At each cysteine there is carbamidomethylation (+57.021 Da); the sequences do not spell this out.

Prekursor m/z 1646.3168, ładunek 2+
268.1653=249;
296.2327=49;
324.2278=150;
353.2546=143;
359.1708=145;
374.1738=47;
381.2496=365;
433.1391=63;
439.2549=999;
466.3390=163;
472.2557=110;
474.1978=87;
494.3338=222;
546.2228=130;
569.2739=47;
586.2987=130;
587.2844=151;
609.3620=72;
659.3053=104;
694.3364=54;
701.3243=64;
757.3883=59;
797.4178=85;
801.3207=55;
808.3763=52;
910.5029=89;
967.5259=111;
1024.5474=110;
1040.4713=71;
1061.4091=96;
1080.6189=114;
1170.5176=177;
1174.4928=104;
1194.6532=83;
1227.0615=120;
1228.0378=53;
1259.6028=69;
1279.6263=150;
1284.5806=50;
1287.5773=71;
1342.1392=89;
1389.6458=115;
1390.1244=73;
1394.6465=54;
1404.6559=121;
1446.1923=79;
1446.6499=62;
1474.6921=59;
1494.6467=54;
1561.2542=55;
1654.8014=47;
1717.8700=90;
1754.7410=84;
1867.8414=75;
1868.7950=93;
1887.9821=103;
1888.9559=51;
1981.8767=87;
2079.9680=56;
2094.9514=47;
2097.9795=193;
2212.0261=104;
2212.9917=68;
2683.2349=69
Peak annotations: 1404.66 is y13, 1654.80 is y15, 2097.98 is y19, 2212.03 is y20, 1342.14 is y24 2+, 1561.25 is y28 2+, 268.17 is b3, 381.25 is b4, 494.33 is b5, 609.36 is b6, 967.53 is b9, 1080.62 is b10, 1194.65 is b11, 1887.98 is b17, 1474.69 is b27 2+, 2079.97 is y19-H2O, 353.25 is a4, 466.34 is a5, 324.23 is LPL internal, 359.17 is PNF internal, 374.17 is MEI internal, 433.14 is GDME internal, 439.25 is PLID internal, 472.26 is PNFI internal, 474.20 is DPNF internal, 586.30 is PNFIN internal, 694.34 is PSQMHL internal
Candidate peptides: {"GLPLIDPNFINPSQMHLPSDSEIGDMEIIV": "high, 90%"}
Chemical formula: C146H231N35O47S2; Precursor mass error: -0.4 ppm; Protein match: NADH dehydrogenase [ubiquinone] 1 beta subcomplex subunit 11, mitochondrial (PSYICH_LOCUS2101, A0A9P0CDV6); Neutral mass: 3290.619 Da; Order not shown by the fragments: G1-L2, P7-F9, P12-M15, H16-L17, P18-E27, I28-V30

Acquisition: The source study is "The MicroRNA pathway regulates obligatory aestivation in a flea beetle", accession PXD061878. Organism: Psylliodes chrysocephalus. Sample conditions: material: whole body, adult females (pool of 4). The sample was digested using trypsin. Measured on Q Exactive (HCD).